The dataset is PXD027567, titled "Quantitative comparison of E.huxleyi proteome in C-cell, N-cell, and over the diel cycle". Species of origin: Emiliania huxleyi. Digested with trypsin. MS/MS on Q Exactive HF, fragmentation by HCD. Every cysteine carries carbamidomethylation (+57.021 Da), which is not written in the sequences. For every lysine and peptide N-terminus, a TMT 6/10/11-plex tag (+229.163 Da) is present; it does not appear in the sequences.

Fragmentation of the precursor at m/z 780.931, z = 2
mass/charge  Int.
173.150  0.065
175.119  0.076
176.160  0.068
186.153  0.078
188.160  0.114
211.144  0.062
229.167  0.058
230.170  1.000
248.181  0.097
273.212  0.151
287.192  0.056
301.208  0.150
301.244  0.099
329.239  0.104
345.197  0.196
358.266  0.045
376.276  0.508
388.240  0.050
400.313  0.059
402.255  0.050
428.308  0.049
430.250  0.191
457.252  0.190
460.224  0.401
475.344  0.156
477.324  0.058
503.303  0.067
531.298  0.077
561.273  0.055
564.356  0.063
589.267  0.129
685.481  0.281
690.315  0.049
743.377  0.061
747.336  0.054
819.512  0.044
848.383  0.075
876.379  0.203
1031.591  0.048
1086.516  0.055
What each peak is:
y1: 376.276
y2: 475.344
y4: 685.481
b1: 345.197
b2: 460.224
b3: 589.267
b4: 690.315
b5: 747.336
b6: 876.379
b8: 1086.516
y1-18: 358.266
a3: 561.273
a6: 848.383
cleaved tag: 230.170
Best candidate: DDETGEPLVK (near certain)
Calculated mass: 1559.8448 Da; Matched intensity: 59%; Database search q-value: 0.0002; Neutral mass: 1559.847 Da
Probably mixed in: AETPDAALSTK (2+, m/z 781.45): b2 430.250, y2 477.324, b3 531.298, y3 564.356, b5 743.377, y6 819.512, y8 1031.591